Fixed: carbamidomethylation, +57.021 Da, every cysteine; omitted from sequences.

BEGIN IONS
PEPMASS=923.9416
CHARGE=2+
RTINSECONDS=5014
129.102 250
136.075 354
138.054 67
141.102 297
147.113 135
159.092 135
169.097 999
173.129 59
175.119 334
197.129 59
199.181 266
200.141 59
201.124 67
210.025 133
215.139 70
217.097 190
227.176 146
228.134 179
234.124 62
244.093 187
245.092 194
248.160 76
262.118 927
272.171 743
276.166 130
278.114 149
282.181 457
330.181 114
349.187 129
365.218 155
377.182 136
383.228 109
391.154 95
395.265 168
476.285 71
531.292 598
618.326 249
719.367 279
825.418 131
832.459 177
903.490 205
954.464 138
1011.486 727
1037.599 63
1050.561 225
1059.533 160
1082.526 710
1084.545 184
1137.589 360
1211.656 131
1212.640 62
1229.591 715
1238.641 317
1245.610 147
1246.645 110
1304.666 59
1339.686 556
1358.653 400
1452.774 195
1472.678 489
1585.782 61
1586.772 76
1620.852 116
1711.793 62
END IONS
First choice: FNINEFAGEW[Oxidation]FTVTR, 0.75
Observed mass: 1845.869 Da
Fragment matches: y1+ 175.119, y2+ 276.166, y4+ 476.285, y6+ 825.418, y7+ 954.464, y8+ 1011.486, y9+ 1082.526, y10+ 1229.591, y12+ 1472.678, b2+ 262.118, b2-NH3+ 245.092, a2+ 234.124, W immonium 159.092

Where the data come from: Species: Dreissena polymorpha. The digest was prepared with trypsin. The spectra were recorded on Q Exactive HF.